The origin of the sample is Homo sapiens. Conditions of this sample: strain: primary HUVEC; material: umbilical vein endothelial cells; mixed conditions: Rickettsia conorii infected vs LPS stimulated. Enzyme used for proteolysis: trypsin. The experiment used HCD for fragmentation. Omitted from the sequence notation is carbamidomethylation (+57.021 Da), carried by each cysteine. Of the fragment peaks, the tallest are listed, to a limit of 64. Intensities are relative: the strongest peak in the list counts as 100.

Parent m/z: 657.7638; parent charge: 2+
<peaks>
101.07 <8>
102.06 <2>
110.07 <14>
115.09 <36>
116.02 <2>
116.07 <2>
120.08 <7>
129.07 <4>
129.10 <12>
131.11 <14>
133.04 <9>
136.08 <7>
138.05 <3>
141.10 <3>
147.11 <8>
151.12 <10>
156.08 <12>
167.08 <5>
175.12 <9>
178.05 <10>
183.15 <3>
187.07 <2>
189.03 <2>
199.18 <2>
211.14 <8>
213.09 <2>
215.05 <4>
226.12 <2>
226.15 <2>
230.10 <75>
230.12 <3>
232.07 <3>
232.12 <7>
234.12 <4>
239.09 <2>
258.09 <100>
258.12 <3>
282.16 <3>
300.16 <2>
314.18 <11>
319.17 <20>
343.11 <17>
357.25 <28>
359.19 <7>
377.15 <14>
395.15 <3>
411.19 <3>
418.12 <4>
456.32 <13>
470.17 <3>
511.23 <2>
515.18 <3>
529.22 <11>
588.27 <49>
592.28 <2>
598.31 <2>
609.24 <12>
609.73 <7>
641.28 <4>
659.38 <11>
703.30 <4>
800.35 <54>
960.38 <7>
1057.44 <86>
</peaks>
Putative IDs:
#1 PCPCPDGPDSGR (confident, 99%)
PTMs: only the fixed ones | Formula: C51H79N17O20S2 | Calculated monoisotopic mass: 1313.5129 Da | Neutral mass: 1313.513 Da | Residues whose order the peaks leave open: G7-D9, S10-G11
Fragment ions:
133.04 immonium C(cam)
175.12 y1
213.09 int PD
230.10 a2
258.09 b2
319.17 y3
418.12 int CPC
470.17 int PCPD
515.18 b4
529.22 y10(2+)
588.27 y6
609.24 y11(2+)
703.30 y7
800.35 y8
960.38 y9
1057.44 y10